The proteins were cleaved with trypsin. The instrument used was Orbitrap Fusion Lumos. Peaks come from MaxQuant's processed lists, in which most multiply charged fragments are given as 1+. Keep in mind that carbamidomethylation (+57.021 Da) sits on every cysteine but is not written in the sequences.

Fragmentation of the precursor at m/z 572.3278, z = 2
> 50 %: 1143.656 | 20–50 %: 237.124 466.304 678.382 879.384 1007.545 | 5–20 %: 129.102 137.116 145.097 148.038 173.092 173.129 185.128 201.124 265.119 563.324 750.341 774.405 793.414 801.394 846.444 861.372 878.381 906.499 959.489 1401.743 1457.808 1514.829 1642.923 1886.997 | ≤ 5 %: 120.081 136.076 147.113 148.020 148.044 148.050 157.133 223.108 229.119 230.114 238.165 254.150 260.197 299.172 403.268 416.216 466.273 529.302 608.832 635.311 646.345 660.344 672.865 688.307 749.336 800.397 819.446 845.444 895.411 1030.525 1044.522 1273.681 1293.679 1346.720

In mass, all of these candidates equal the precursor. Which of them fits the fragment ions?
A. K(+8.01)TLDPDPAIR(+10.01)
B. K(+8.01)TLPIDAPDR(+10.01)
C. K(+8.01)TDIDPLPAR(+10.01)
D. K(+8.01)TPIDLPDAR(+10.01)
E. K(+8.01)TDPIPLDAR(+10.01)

A

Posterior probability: 99%
Matched peaks: 1143.656 = precursor, 678.382 = y6, 466.304 = y4, 1007.545 = y9, 906.499 = y8, 793.414 = y7, 185.128 = y1, 563.324 = b5, 846.444 = b8, 466.273 = b4, 660.344 = b6-H2O, 238.165 = b2